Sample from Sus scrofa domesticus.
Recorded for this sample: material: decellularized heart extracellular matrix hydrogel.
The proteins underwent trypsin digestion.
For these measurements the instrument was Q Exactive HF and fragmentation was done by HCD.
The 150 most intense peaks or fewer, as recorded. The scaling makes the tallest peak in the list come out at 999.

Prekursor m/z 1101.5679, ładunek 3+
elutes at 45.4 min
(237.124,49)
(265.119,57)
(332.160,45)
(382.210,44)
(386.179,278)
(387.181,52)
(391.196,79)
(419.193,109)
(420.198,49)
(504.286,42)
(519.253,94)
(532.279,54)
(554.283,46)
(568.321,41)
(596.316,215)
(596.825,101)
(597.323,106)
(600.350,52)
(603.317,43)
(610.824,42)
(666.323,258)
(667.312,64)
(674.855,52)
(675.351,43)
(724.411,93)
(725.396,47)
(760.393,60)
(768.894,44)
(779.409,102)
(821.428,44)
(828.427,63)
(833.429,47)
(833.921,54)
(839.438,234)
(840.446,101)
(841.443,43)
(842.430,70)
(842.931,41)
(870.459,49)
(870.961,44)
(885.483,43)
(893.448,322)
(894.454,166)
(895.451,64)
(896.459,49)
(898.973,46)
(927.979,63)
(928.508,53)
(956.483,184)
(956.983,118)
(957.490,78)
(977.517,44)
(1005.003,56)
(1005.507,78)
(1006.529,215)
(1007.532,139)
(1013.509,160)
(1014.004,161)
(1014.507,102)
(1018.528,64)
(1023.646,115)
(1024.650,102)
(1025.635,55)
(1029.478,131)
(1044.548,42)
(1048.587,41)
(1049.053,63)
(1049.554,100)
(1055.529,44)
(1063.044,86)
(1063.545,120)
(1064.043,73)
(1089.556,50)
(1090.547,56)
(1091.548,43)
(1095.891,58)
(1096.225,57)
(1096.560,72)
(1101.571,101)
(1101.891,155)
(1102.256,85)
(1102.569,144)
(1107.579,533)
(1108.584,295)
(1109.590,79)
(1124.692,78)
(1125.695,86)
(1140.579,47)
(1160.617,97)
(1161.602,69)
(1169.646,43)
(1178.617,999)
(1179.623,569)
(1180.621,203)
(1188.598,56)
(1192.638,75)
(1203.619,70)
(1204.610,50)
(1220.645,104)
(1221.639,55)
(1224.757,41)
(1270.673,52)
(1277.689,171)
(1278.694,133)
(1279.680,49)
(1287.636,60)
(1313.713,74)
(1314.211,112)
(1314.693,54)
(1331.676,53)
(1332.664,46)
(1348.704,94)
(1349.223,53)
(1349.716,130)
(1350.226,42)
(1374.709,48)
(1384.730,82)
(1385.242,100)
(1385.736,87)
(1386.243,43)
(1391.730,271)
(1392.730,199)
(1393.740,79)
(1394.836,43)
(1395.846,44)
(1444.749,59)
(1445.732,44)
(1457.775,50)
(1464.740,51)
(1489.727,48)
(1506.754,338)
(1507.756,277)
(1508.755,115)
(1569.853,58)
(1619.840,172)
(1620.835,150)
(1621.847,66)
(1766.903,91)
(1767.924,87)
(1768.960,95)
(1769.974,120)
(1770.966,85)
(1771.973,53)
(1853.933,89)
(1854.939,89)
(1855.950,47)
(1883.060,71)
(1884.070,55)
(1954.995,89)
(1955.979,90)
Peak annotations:
391.20 y3 +TDR
519.25 y4 +Q
666.32 y5 +F
779.41 y6 +I
893.45 y7 +N
1006.53 y8 +L
1107.58 y9 +T
1178.62 y10 +A
1277.69 y11 +V
1391.73 y12 +N
1506.75 y13 +D
1619.84 y14 +L
1766.90 y15 +F
1853.93 y16 +S
1955.00 y17 +T
386.18 b3 +(+57.02)-DGR
596.32 b5 +PL
724.41 b6 +K
839.44 b7 +D
554.28 b10++ +GPN
1220.65 b11 +I
610.82 b11++
1348.70 b12 +Q
674.86 b12++
768.89 b14++ +TS
842.43 b15++ +F
898.97 b16++ +L
956.48 b17++ +D
1013.51 b18++ +N
1063.04 b19++ +V
1160.62 y10-H2O
1161.60 y10-NH3
1374.71 y12-NH3
1489.73 y13-NH3
821.43 b7-H2O
1089.56 b10-H2O
1203.62 b11-NH3
1331.68 b12-NH3
833.43 b15-H2O++
833.92 b15-NH3++
1005.00 b18-NH3++
1140.58 b21-NH3++
568.32 a5
1192.64 a11
1095.89 parent-NH3+++
1101.57 parent+++
382.21 internal GPNI
387.18 b3 isotope
597.32 b5 isotope
675.35 b12++ isotope
840.45 b7 isotope
841.44 b7 2nd isotope
842.93 b15++ isotope
894.45 y7 isotope
895.45 y7 2nd isotope
896.46 y7 3rd isotope
956.98 b17++ isotope
957.49 b17++ 2nd isotope
1005.51 b18-NH3++ isotope
1007.53 y8 isotope
1014.00 b18++ isotope
1014.51 b18++ 2nd isotope
1063.55 b19++ isotope
1064.04 b19++ 2nd isotope
1096.23 parent-NH3+++ isotope
1096.56 parent-NH3+++ 2nd isotope
1108.58 y9 isotope
1109.59 y9 2nd isotope
1179.62 y10 isotope
1180.62 y10 2nd isotope
1221.64 b11 isotope
1278.69 y11 isotope
1349.72 b12 isotope
1392.73 y12 isotope
1393.74 y12 2nd isotope
1507.76 y13 isotope
1508.76 y13 2nd isotope
1620.84 y14 isotope
1621.85 y14 2nd isotope
1854.94 y16 isotope
1855.95 y16 2nd isotope
Suggested sequence: (+57.02)-DGRPLKDGPNIQTSFLDNVATLNIFQTDR, favoured, 75%; alternatively something else, outside chance, 25%